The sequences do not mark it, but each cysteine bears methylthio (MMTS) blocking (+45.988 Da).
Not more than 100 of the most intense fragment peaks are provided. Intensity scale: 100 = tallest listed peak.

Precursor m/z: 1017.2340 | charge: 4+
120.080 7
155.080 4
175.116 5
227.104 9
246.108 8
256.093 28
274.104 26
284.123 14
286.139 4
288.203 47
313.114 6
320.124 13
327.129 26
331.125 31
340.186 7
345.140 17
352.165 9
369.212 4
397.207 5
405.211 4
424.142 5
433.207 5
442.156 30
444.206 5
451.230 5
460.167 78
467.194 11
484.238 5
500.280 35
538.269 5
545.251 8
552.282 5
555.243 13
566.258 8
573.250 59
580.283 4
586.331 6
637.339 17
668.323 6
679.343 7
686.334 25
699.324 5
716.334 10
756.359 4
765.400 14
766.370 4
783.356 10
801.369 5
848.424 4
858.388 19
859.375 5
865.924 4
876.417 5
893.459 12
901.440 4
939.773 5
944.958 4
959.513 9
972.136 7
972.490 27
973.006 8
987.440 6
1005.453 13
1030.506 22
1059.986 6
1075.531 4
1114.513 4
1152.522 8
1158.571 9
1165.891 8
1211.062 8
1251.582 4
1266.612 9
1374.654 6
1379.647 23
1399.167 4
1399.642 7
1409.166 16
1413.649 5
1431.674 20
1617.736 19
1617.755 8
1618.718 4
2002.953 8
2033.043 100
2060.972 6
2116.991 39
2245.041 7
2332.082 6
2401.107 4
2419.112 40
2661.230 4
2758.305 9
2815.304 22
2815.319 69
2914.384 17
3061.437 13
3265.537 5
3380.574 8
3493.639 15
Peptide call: (ac)-SGSADILDGFFVGPEISSQGGGGSALWGSEQHQQHPDLR, 99%
Modified residues: acetylation on the N-terminus
Chemical formula: C176H261N51O61
Calculated mass: 4064.8889 Da
Mass error: +4.4 ppm
Explained intensity: 76%
Cleavages seen: 32 of 38
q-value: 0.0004
Taxon: Trypanosoma brucei
Neutral mass: 4064.907 Da
Assigned peaks:
- 120.080: Imm-F
- 155.080: int(GP)
- 175.116: y(1)
- 227.104: int(PE)
- 246.108: a(3)
- 256.093: b(3)-H2O
- 274.104: b(3)
- 284.123: int(GPE)
- 286.139: int(LDG)
- 288.203: y(2)
- 320.124: int(DGF)
- 327.129: b(4)-H2O
- 331.125: int(GSAD)
- 340.186: int(PEI)
- 345.140: b(4)
- 352.165: int(GFF)
- 397.207: int(GPEI)
- 433.207: int(LDGF)
- 442.156: b(5)-H2O
- 451.230: int(GFFV)
- 460.167: b(5)
- 467.194: int(DGFF)
- 500.280: y(4)
- 545.251: a(6)
- 555.243: b(6)-H2O
- 573.250: b(6)
- 637.339: y(5)
- 668.323: y(18)+++
- 686.334: b(7)
- 716.334: y(12)++
- 765.400: y(6)
- 783.356: b(8)-H2O
- 801.369: b(8)
- 858.388: b(9)
- 865.924: y(14)++
- 893.459: y(7)
- 901.440: y(15)++
- 944.958: y(16)++
- 972.136: y(28)+++
- 987.440: b(10)-H2O
- 1005.453: b(10)
- 1030.506: y(8)
- 1114.513: y(21)-NH3++
- 1152.522: b(11)
- 1158.571: y(9)
- 1251.582: b(12)
- 1266.612: y(24)++
- 1374.654: y(11)
- 1379.647: y(26)++
- 1399.167: y(27)-H2O++
- 1399.642: y(27)-NH3++
- 1413.649: y(12)-H2O
- 1431.674: y(12)
- 1617.755: y(13)
- 2002.953: y(18)
- 2116.991: y(20)
- 2245.041: y(21)
- 2332.082: y(22)
- 2401.107: y(23)-H2O
- 2419.112: y(23)
- 2661.230: y(25)
- 2758.305: y(26)
- 2815.319: y(27)
- 2914.384: y(28)
- 3061.437: y(29)
- 3265.537: y(31)
- 3380.574: y(32)
- 3493.639: y(33)

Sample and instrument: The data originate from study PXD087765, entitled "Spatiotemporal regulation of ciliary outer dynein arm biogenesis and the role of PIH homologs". The sample comes from Trypanosoma brucei. Proteolysis: trypsin. Acquired on TripleTOF 5600.